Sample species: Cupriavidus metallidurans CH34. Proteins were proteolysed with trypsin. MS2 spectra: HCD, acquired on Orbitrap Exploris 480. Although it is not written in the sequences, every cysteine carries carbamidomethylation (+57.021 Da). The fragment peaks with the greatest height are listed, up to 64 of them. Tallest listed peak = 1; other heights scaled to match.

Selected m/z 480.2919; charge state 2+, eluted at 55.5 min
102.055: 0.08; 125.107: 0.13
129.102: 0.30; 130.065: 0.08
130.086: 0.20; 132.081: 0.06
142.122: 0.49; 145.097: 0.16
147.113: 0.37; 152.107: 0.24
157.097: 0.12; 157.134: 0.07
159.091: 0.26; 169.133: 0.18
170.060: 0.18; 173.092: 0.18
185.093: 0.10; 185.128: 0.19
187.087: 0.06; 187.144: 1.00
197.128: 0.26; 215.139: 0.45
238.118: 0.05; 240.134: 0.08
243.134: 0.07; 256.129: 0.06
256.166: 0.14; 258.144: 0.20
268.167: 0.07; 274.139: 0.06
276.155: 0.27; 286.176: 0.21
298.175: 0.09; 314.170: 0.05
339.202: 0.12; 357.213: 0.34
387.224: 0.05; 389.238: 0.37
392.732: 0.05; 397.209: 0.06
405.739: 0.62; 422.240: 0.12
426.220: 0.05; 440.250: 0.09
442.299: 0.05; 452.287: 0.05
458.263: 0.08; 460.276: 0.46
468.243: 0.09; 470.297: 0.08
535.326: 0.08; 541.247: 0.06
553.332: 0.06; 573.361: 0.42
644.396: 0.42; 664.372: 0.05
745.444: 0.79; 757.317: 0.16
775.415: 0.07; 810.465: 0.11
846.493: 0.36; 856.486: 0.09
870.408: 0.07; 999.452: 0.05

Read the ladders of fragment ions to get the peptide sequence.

Since the precursor at m/z 480.2919 has charge 2+, its neutral mass is 958.569 Da.

The y series is read from the C-terminus and starts from water plus a proton (19.018):
y1 147.113: +128.095 = K
y2 276.155: +129.042 = E
y3 389.238: +113.083 = L/I
y4 460.276: +71.038 = A
y5 573.361: +113.085 = L/I
y6 644.396: +71.035 = A
y7 745.444: +101.048 = T
y8 846.493: +101.049 = T
Remaining mass between the last y ion and MH+: 113.08 = L/I

b ions read from the N-terminal end; the starting point is a proton (1.007):
b2 215.139: +214.132 = perhaps L/I + T (order unknown)
b4 387.224: +172.085 = perhaps A + T (order unknown)

Peptide matched to the spectrum: LTTALALEK, computed mass 958.570 Da. The masses do not tell L from I, so that choice is not read from the ladders.

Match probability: 0.99
Labelled peaks: 187.144 = a2, 745.444 = y7, 460.276 = y4, 215.139 = b2, 573.361 = y5, 644.396 = y6, 147.113 = y1, 389.238 = y3, 846.493 = y8, 357.213 = internal TALA, 129.102 = y1-H2O, 276.155 = y2, 197.128 = b2-H2O, 286.176 = internal TAL, 130.086 = y1-NH3, 258.144 = y2-H2O, 185.128 = internal AL, 173.092 = internal TA, 145.097 = internal TA-CO, 256.166 = internal ALA, 298.175 = b3-H2O, 102.055 = Imm-E, 157.134 = internal AL-CO, 268.167 = internal TAL-H2O, 243.134 = internal LE, 274.139 = internal TTA, 553.332 = b6-H2O, 256.129 = internal TTA-H2O, 387.224 = b4, 314.170 = internal ALE
Likely co-fragmented peptide: WVGVELSEDNHR [z=3] - 426.220 = y3, 541.247 = y4, 757.317 = y6, 870.408 = y7, 999.452 = y8